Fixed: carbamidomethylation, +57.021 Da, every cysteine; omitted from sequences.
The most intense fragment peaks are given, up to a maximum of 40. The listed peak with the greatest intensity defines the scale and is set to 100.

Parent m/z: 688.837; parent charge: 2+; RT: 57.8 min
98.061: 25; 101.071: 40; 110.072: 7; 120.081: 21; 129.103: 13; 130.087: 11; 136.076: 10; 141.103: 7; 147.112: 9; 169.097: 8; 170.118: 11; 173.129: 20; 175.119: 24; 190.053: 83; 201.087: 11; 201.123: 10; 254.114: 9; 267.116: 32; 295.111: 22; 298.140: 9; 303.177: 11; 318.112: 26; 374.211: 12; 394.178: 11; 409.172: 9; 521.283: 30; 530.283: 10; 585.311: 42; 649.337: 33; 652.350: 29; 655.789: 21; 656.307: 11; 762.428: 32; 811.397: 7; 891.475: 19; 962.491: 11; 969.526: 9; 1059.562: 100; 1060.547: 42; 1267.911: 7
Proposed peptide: (ac)-M(ox)QPAEIQFAQR (almost certain)
Modified residues: acetylation on the N-terminus and oxidation on M1
Formula: C59H93N17O19S
Intensity explained: 62%
Backbone bonds with an ion: 9 of 10
Protein match: Ribosomal RNA processing protein 1 homolog B (RRP1B, Q14684)
Taxon: Homo sapiens
Residues whose order the peaks leave open: P3-A4
Marked peaks:
175.119 → y1
303.177 → y2
374.211 → y3
521.283 → y4
649.337 → y5
762.428 → y6
891.475 → y7
1059.562 → y9
530.283 → y9++
190.053 → b1
318.112 → b2
585.311 → y10-H2O++
254.114 → b2-CH4SO
141.103 → internal PA-CO
169.097 → internal PA
201.087 → internal AE
298.140 → internal PAE
101.071 → imm Q
120.081 → imm F

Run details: Sample from Homo sapiens. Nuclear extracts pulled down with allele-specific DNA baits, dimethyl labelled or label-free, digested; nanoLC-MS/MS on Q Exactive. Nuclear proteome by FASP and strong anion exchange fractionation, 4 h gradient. Fragmentation: HCD.